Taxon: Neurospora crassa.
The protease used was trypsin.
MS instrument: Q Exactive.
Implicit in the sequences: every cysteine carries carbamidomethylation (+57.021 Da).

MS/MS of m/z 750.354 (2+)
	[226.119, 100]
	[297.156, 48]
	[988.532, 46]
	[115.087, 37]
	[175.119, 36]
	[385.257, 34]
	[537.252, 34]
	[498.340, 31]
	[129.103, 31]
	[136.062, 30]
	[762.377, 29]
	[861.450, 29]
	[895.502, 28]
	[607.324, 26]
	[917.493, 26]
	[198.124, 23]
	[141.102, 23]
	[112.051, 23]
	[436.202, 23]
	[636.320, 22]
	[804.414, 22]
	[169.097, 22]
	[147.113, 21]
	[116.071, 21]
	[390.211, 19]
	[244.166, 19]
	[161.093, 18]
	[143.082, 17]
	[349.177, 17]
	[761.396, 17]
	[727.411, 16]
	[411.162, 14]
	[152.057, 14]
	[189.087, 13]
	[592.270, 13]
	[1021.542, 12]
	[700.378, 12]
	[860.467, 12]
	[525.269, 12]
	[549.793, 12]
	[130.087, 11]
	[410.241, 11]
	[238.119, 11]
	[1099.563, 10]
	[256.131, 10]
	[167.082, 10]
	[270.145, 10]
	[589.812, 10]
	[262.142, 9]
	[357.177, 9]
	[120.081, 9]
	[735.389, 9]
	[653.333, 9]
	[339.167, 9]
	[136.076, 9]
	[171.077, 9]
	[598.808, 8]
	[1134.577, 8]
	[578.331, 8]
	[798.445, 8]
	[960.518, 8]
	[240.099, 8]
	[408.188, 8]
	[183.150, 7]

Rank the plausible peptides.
{"STPQALS(+79.97)VVTSSDK": 0.99}

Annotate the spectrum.
129.10 → y1-H2O+
130.09 → y1-NH3+
147.11 → y1+
161.09 → a2+
171.08 → b2-H2O+
189.09 → b2+
262.14 → y2+
297.16 → int(PQA)
410.24 → int(PQAL)
436.20 → y4+
537.25 → y5+
607.32 → y12-H3PO4++
636.32 → y6+
735.39 → y7+
804.41 → y8-H3PO4+
917.49 → y9-H3PO4+
988.53 → y10-H3PO4+

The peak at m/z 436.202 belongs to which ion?
The ion at m/z 436.202 is y4+, corresponding to the last 4 residues (SSDK), charge 1+.

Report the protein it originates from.
Uncharacterized protein (NCU01283, V5IMD1), residues 6 to 19.

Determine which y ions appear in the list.
y1, y2, y4, y5, y6 and y7.

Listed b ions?
b2.